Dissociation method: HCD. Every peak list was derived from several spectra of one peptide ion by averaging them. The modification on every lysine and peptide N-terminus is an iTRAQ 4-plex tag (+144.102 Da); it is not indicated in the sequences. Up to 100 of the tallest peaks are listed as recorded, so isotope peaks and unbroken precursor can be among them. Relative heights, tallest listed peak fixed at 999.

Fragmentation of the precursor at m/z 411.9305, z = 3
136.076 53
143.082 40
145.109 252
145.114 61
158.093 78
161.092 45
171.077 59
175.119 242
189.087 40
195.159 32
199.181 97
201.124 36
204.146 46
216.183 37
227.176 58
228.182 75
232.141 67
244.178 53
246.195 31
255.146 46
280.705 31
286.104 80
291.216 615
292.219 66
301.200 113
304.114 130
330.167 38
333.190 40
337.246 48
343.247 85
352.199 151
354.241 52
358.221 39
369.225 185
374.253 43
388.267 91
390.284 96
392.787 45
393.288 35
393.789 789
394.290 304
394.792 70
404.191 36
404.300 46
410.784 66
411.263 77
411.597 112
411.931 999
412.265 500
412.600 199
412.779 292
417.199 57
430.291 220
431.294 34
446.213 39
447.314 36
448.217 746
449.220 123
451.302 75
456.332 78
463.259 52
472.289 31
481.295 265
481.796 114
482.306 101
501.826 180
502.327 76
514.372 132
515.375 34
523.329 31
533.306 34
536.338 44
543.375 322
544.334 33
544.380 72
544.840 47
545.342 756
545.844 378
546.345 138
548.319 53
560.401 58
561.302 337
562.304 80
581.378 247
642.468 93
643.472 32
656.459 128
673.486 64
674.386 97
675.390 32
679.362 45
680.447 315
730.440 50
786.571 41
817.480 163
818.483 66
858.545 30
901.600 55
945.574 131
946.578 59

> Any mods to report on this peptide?
No modification to report.

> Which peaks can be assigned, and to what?
145.109: intact tag
199.181: int LL-CO
204.146: a_1
227.176: int LL
232.141: b_1
280.705: y_3^2
291.216: y_1
292.219: y_1 isotope
301.200: y_6^3
330.167: int TDL
333.190: b_2
337.246: y_4^2
393.789: y_5^2
394.290: y_5^2 isotope
394.792: y_5^2 2nd isotope
411.931: precursor^3
412.265: precursor^3 isotope
412.600: precursor^3 2nd isotope
430.291: y_2-NH3
431.294: y_2-NH3 isotope
447.314: y_2
448.217: b_3
449.220: b_3 isotope
451.302: y_6^2
472.289: b_7^2
501.826: y_7^2
502.327: y_7^2 isotope
533.306: a_4
543.375: y_3-NH3
544.380: y_3-NH3 isotope
560.401: y_3
561.302: b_4
562.304: b_4 isotope
656.459: y_4-NH3
673.486: y_4
674.386: b_5
675.390: b_5 isotope
786.571: y_5
901.600: y_6

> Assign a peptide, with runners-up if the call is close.
STDLLIRK - 99%